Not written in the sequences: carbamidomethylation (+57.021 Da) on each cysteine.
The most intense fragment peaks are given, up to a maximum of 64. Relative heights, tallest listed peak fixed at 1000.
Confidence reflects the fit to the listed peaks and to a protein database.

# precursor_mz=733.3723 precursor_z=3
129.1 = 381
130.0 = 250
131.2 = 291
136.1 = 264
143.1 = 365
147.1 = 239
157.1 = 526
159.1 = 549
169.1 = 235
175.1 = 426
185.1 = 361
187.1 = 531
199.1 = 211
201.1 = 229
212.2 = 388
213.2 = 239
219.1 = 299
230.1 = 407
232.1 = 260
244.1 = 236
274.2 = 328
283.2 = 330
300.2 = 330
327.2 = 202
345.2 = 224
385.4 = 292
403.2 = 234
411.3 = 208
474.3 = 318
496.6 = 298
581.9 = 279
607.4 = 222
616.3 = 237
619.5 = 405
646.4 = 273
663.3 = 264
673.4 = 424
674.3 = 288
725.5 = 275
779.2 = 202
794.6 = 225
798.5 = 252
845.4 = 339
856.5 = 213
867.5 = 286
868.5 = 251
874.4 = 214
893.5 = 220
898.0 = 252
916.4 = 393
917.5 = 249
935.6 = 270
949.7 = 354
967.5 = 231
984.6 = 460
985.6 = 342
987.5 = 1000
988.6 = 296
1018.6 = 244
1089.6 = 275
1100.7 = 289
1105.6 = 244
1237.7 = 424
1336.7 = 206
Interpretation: AASAGELYVVHIAAGDGAAAPMR [almost certain, 99%]
Chemical formula: C95H152N28O30S; Calculated mass: 2197.0950 Da; Precursor mass error: +0.0 ppm; Intensity explained: 41%; Backbone bonds with an ion: 15 of 22; From protein: Polyketide synthase (pks, Q3L885); Location: 1034-1056
Marked peaks: 175.1: y_1+ | 403.2: y_3+ | 474.3: y_4+ | 616.3: y_6+ | 673.4: y_7+ | 845.4: y_9+ | 916.4: y_10+ | 987.5: y_11+ | 1100.7: y_12+ | 1237.7: y_13+ | 619.5: y_13++ | 1336.7: y_14+ | 856.5: y_17++ | 949.7: y_19++ | 143.1: b_2+ | 230.1: b_3+ | 157.1: y_1-H2O+ | 212.2: b_3-H2O+ | 283.2: b_4-H2O+ | 136.1: Imm-Y | 917.5: y_10+ M+1 | 988.6: y_11+ M+1

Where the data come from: The biological material was derived from Mycolicibacterium smegmatis. The sample was digested using trypsin. The spectra were recorded on Orbitrap Fusion. Fragment masses are of low resolution, good to about 0.5 m/z.